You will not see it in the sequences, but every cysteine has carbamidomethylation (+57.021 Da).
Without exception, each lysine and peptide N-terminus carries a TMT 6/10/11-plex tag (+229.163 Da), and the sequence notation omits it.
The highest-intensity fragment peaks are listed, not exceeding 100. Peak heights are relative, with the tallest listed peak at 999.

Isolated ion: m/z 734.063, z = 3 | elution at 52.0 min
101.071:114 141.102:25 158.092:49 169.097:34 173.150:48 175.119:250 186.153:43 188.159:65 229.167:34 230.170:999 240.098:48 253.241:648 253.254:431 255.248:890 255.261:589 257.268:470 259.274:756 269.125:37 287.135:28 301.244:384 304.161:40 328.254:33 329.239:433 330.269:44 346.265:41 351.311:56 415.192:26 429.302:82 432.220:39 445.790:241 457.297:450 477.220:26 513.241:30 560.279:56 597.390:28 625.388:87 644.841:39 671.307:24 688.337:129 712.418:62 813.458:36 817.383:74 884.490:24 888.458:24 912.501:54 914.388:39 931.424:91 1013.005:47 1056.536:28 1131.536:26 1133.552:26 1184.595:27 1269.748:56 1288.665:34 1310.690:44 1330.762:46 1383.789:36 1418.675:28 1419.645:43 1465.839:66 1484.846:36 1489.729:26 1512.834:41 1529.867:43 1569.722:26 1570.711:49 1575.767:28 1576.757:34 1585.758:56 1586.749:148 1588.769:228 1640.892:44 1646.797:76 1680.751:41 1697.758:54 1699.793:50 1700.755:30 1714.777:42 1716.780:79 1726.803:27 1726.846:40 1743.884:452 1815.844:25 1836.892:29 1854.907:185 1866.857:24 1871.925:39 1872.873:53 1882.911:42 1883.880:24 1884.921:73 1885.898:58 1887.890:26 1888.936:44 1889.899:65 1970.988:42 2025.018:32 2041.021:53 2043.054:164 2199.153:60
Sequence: VQPASAEKNEQQQER
Probability correct: 0.99
Also possible: none
PTMs: only the fixed ones | Molecular formula: C86[13C]8H156N26[15N]2O32 | Intensity explained: 40% | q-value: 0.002 | Protein match: Leucine-rich PPR motif-containing protein, mitochondrial (MGAL_10B060224, A0A8B6CJW3) | Residues: 51-65 | Precursor neutral mass: 2199.167 Da | Peptide ends: one end was not made by the enzyme
Peak assignments: 230.170 (intact tag); 1743.884 (y(13)); 457.297 (b(2)); 329.239 (b(1)); 301.244 (a(1)); 175.119 (y(1)); 1854.907 (y(14)-NH3); 688.337 (y(5)); 101.071 (imm. Q); 931.424 (y(7)); 625.388 (b(4)); 429.302 (a(2)); 817.383 (y(6)); 712.418 (b(5)); 560.279 (y(4)); 1269.748 (b(8)); 912.501 (b(7)); 158.092 (y(1)-NH3); 1640.892 (b(11)); 1512.834 (b(10)); 1726.846 (y(13)-NH3); 304.161 (y(2)); 914.388 (y(7)-NH3); 1871.925 (y(14)); 432.220 (y(3)); 644.841 (y(8)++); 1383.789 (b(9)); 1484.846 (a(10)); 1288.665 (y(8)); 287.135 (y(2)-NH3); 597.390 (a(4)); 415.192 (y(3)-NH3); 671.307 (y(5)-NH3)

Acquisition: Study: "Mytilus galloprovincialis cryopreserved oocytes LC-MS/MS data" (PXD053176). Sample organism: Mytilus galloprovincialis. Cleaved with trypsin. The data come from LTQ Orbitrap Elite.